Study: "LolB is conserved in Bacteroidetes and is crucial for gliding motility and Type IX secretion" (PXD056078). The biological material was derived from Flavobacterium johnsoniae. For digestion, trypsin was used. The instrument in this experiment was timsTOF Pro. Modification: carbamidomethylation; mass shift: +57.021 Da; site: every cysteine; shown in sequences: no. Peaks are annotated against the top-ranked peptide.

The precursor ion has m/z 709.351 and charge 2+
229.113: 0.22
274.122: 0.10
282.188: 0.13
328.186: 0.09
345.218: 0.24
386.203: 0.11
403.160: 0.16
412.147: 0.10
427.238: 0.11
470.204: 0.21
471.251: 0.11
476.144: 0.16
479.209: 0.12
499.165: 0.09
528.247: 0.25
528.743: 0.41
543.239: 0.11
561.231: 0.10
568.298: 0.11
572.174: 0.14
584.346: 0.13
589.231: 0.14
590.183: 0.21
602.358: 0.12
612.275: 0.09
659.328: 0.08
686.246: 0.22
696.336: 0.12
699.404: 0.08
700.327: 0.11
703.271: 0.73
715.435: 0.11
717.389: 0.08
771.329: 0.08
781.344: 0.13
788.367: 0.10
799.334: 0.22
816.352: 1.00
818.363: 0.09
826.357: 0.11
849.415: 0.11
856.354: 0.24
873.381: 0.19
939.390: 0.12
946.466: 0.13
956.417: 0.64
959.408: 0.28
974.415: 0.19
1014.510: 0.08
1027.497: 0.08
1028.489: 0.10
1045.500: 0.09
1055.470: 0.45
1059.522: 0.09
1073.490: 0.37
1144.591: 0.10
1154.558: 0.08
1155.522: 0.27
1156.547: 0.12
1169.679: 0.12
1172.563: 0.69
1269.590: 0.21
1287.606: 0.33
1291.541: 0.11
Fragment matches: 345.218 y3; 602.358 y6; 715.435 y7; 1144.591 y11; 274.122 b2; 403.160 b3; 589.231 b5; 703.271 b6; 816.352 b7; 873.381 b8; 974.415 b9; 1073.490 b10; 1172.563 b11; 328.186 y3-NH3; 584.346 y6-H2O; 1287.606 y12-NH3; 686.246 b6-NH3; 799.334 b7-NH3; 856.354 b8-NH3; 956.417 b9-H2O; 1055.470 b10-H2O; 1154.558 b11-H2O; 1155.522 b11-NH3; 1269.590 b12-NH3; 561.231 a5; 1045.500 a10; 386.203 internal NIGT; 476.144 internal CEGE
Candidate sequences:
  ICEGENIGTVVNI [99%]
Modified residues: only the fixed ones; Molecular formula: C59H100N16O22S; Theoretical neutral mass: 1416.6919 Da; Explained intensity: 61%; Cleavages seen: 9 of 12; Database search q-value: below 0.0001; Source protein: Uridylate kinase (pyrH, A0A1M5TEC9); Location: 223-235; Taxon: Flavobacterium johnsoniae; Measured neutral mass: 1416.687 Da; Stretches of unproven order: I1-C2, G4-E5, N12-I13